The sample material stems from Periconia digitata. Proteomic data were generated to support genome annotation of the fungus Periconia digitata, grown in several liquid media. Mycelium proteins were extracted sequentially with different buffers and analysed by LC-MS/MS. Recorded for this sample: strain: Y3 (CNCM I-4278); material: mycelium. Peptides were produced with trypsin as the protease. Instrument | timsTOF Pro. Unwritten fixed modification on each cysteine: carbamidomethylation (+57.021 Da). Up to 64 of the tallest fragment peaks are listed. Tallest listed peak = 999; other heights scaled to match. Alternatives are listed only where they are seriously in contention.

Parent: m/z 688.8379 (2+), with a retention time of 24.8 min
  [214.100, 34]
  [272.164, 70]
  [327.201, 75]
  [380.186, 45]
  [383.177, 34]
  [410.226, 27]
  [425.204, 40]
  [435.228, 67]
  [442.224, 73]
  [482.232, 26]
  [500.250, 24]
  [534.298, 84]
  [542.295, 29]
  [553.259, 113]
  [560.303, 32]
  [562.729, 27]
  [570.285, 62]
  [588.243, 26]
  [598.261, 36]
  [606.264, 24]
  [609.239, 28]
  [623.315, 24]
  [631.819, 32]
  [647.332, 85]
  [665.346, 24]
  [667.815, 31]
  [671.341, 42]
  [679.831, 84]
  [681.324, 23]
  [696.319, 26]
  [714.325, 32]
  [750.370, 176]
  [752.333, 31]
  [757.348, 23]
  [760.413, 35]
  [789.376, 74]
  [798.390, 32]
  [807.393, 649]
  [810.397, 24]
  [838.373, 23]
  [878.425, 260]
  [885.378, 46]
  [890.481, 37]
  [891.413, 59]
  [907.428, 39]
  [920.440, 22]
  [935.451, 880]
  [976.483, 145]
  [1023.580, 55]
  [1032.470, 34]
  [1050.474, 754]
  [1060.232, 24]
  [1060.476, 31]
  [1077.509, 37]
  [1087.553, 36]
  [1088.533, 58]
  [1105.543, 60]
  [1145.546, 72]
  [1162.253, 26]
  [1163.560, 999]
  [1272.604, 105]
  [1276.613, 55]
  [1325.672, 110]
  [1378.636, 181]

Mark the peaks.
272.164 → y2
327.201 → b3
425.204 → b4-17
435.228 → y3
442.224 → b4
534.298 → y4
553.259 → b6-17
570.285 → b6
631.819 → y12^2
679.831 → precursor-18^2
696.319 → b8-18
714.325 → b8
750.370 → y6
789.376 → y7-18
807.393 → y7
878.425 → y8
935.451 → y9
1032.470 → y10-18
1050.474 → y10
1145.546 → y11-18
1163.560 → y11

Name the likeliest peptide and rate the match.
NVLDGAGSEVYPR, 0.99

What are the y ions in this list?
y2, y3, y4, y6, y7, y8, y9, y10, y11 and y12.